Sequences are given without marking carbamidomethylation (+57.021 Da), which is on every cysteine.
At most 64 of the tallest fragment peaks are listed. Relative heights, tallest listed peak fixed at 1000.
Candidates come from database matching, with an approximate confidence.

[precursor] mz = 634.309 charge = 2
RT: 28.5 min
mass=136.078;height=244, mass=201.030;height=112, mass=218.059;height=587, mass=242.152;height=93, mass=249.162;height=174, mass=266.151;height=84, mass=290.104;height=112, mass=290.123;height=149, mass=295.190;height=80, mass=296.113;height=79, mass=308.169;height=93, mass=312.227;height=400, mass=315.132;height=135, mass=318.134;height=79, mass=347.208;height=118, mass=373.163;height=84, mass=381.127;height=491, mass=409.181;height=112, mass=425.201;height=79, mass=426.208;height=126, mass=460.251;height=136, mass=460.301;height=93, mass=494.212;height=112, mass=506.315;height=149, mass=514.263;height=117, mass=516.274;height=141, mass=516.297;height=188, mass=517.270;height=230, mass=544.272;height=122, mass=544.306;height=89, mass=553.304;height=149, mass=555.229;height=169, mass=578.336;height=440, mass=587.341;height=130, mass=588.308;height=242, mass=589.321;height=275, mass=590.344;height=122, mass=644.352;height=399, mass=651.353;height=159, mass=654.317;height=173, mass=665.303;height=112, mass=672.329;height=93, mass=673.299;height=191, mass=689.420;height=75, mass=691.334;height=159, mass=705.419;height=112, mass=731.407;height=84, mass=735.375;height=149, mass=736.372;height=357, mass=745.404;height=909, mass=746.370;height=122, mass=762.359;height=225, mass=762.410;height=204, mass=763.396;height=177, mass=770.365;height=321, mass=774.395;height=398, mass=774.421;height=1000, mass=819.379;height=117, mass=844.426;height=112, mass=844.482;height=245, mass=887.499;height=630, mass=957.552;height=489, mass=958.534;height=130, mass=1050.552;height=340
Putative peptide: GCYIGQELTAR 99%
Elemental formula: C53H86N16O18S; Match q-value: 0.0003; Protein match: Iron-sulfur cluster assembly factor IBA57, mitochondrial (Iba57, Q8CAK1); Organism: Mus musculus; Residues whose order the peaks leave open: G1-C2, G5-Q6, E7-L8, T9-R11
Fragment matches:
ion	m/z
y7	774.421
y8	887.499
b2	218.059
b3	381.127
y9	1050.552
y5	589.321
imm. Y	136.078
y9-NH3^2	517.270
internal-GQE	315.132
y3	347.208
b4	494.212

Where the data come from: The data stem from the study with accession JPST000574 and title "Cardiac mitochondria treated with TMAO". The sample was taken from Mus musculus. Conditions of this sample: run type: fraction series; material: cardiac mitochondria; extract: SDS-PAGE in-gel tryptic digest. Protease: trypsin. Analysis was carried out on TripleTOF 5600.